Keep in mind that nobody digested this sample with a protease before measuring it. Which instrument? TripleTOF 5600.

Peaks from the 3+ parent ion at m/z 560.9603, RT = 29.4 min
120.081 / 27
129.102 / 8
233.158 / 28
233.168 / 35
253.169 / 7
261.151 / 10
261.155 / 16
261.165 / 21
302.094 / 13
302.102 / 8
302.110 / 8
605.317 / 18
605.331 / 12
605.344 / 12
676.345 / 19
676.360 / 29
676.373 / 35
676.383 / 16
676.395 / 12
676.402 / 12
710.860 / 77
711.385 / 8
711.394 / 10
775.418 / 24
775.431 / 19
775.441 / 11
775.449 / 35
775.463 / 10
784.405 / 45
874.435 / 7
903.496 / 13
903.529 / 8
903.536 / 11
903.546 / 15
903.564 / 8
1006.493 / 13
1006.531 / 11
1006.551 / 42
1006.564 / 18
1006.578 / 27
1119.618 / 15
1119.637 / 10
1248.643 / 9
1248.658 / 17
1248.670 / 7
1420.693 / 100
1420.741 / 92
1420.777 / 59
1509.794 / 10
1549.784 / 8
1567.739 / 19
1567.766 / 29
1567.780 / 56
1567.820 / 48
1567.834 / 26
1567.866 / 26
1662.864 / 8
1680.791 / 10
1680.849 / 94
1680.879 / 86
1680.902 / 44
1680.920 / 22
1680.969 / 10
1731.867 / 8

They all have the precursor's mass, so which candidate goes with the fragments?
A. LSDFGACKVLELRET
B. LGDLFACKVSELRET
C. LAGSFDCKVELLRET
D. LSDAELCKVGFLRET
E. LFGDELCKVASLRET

E. b and y ion matches: 2 for A, 2 for B, 2 for C, 2 for D and 12 for E.

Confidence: high
Peak annotations: 120.081 immonium F | 233.168 a2 | 261.155 b2 | 302.102 int GDE | 605.331 y5 | 676.360 y6 | 710.860 y13^2 | 775.431 y7 | 784.405 y14^2 | 903.529 y8 | 1006.531 y9 | 1119.618 y10 | 1248.658 y11 | 1420.693 y13 | 1549.784 y14-18 | 1567.780 y14 | 1680.849 parent